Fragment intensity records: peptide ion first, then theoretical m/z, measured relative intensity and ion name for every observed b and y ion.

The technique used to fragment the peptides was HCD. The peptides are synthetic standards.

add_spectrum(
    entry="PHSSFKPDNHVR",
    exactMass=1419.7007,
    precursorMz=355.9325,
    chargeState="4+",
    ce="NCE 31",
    mass=[118.063,175.119,205.095,206.127,235.119,246.461,263.148,274.187,289.159,320.662,342.677,367.193,369.188,383.181,396.204,409.183,411.246,416.204,433.236,441.890,448.717,506.770,525.289,550.286,556.251,574.268,593.802,640.316,662.331,684.346,737.369],
    relInt=[0.6,28.6,1.6,10.2,39.8,9.7,32.5,26.4,0.5,15.9,1.3,1.9,100.0,1.0,15.3,5.4,8.7,0.8,8.0,48.4,14.0,1.6,16.8,6.1,8.0,1.8,7.0,19.6,4.1,2.6,25.3],
    ion=["b2++","y1+","b4++","y3++","b2+","y6+++","y4++","y2+","y7+++","y5++","b6++","y9+++","y6++","b10+++","y10+++","b4+","y3+","b11+++","y7++","y11+++","b8++","y8++","y4+","y9++","b5+","b10++","y10++","y5+","y11++","b6+","y6+"]
)

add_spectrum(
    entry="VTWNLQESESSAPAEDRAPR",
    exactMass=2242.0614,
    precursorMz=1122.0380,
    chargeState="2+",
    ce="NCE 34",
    mass=[175.119,201.123,272.172,501.246,614.330,614.337],
    relInt=[79.2,15.6,100.0,22.8,22.8,22.8],
    ion=["y1+","b2+","y2+","b4+","b5+","y5+"]
)

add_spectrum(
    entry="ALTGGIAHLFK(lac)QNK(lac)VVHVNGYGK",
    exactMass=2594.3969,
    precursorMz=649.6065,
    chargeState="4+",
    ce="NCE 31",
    mass=[147.113,185.128,204.134,286.176,367.198,387.698,400.219,424.219,437.233,491.279,538.262,586.825,587.981,637.330,643.846,655.367,671.362,695.041,707.875,712.388,721.399,751.743,770.750,774.389,804.432,807.934,861.981,873.458,881.468,911.515,938.010,972.526,1029.578,1042.058,1086.600,1155.621,1172.642,1309.726],
    relInt=[71.5,100.0,35.5,15.1,24.1,12.7,23.9,13.8,19.0,6.7,19.0,6.3,9.6,40.1,3.5,4.6,38.5,5.8,1.5,3.1,14.8,20.1,34.5,26.4,88.6,20.9,4.5,44.0,11.0,0.8,4.4,20.9,2.2,17.6,17.8,3.0,7.2,1.3],
    ion=["y1+","b2+","y2+","b3+","y3+","y7++","b5+","y4+","y8++","b10++","y5+","y10++","y14+++","y6+","y11++","b12++","y16+++","y17+++","y12++","b13++","b8+","y19+++","y20+++","y7+","y21+++","y13++","b15++","y8+","y14++","b16++","y15++","y9+","b18++","y17++","b19++","y20++","y10+","b12+"]
)

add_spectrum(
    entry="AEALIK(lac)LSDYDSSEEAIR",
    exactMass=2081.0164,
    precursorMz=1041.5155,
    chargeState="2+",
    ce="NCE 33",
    mass=[175.119,201.087,272.124,359.240,385.208,698.408,791.389,906.416,1069.480,1184.507,1271.539,1384.623,1584.739,1697.823],
    relInt=[28.7,36.8,95.1,13.0,51.4,11.7,34.6,19.0,43.1,23.7,100.0,95.0,71.0,25.0],
    ion=["y1+","b2+","b3+","y3+","b4+","b6+","y7+","y8+","y9+","y10+","y11+","y12+","y13+","y14+"]
)

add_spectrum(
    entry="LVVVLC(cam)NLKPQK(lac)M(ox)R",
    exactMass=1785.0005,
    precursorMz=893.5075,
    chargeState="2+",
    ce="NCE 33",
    mass=[175.119,213.160,312.228,322.154,411.297,522.270,524.381,747.382,875.477,988.561,1102.604],
    relInt=[18.5,78.3,100.0,2.2,39.4,3.4,8.2,78.0,22.2,9.2,14.7],
    ion=["y1+","b2+","b3+","y2+","b4+","y3+","b5+","y5+","y6+","y7+","y8+"]
)

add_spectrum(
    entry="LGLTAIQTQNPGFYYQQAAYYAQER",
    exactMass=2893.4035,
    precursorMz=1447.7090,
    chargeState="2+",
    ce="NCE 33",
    mass=[171.113,175.119,284.197,304.162,385.245,432.220,456.282,503.257,569.366,666.321,697.424,829.384,900.421,927.926,971.458,1040.573,1099.500,1099.517,1227.575,1390.639,1553.702,1700.770,1757.792,1854.845,1968.887],
    relInt=[10.3,38.1,13.8,14.9,9.7,31.8,71.9,40.6,18.4,56.8,13.2,56.6,47.8,6.8,45.4,8.7,40.0,40.0,36.8,53.8,37.1,13.0,15.6,100.0,22.0],
    ion=["b2+","y1+","b3+","y2+","b4+","y3+","b5+","y4+","b6+","y5+","b7+","y6+","y7+","y15++","y8+","b10+","y18++","y9+","y10+","y11+","y12+","y13+","y14+","y15+","y16+"]
)

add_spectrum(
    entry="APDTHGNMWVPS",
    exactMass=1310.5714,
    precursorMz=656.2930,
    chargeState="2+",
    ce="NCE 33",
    mass=[169.097,203.103,284.124,302.171,385.172,505.711,522.231,579.252,693.295,824.336,1010.415,1109.483],
    relInt=[1.5,100.0,0.7,3.3,0.5,2.9,3.6,1.2,4.8,15.3,20.2,17.1],
    ion=["b2+","y2+","b3+","y3+","b4+","b9++","b5+","b6+","b7+","b8+","b9+","b10+"]
)

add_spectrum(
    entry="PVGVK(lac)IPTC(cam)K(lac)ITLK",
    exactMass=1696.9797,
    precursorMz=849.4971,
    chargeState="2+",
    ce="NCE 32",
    mass=[147.113,197.128,254.150,260.197,353.218,361.245,474.329,553.334,666.419,674.445,763.471,800.971,834.475,864.519,1024.550,1224.666,1337.750,1501.866],
    relInt=[24.2,59.3,84.3,10.2,71.2,21.2,6.8,100.0,63.6,8.6,1.6,0.2,0.3,0.7,0.7,0.2,0.2,3.7],
    ion=["y1+","b2+","b3+","y2+","b4+","y3+","y4+","b5+","b6+","y5+","b7+","y13++","y6+","b8+","b9+","b10+","b11+","y12+"]
)

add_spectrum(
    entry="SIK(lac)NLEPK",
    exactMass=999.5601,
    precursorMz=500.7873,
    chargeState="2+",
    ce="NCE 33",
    mass=[147.113,201.123,244.166,258.145,373.208,400.729,401.239,457.271,486.292,515.282,600.335,628.366,800.451,913.535],
    relInt=[10.3,20.7,83.7,0.9,6.3,7.3,10.6,4.4,9.1,6.3,31.2,5.2,100.0,1.8],
    ion=["y1+","b2+","y2+","b4++","y3+","y6++","b3+","y7++","y4+","b4+","y5+","b5+","y6+","y7+"]
)